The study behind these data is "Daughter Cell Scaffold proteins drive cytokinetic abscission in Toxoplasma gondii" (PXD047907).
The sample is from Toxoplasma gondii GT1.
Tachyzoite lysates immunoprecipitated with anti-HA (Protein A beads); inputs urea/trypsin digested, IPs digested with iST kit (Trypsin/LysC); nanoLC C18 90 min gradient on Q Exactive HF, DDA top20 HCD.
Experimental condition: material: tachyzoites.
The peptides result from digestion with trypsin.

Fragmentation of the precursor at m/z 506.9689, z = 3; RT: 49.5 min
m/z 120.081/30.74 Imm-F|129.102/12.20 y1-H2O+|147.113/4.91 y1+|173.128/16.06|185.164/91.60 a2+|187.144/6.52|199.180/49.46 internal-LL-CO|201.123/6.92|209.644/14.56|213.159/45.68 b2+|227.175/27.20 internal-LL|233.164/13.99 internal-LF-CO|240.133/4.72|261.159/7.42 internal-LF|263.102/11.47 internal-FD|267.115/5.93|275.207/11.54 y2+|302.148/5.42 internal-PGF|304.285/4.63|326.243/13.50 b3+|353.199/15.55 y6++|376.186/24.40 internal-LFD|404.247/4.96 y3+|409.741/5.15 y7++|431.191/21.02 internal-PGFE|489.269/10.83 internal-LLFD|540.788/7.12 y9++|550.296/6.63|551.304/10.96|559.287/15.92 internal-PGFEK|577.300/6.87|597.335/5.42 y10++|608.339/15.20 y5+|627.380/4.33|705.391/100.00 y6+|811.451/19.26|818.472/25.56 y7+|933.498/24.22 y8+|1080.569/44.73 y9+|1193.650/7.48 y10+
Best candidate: LVLLFDLPGFEKK
Confidence: very strong, 99%
Modifications: none
Bond coverage: 10 of 12
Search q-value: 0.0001
Protein match: Heat shock protein HSP29 (TGGT1_289600, A0A125YQI3)
Residues: 175-187
Order not fixed by the main ion series: L1-V2, G9-F10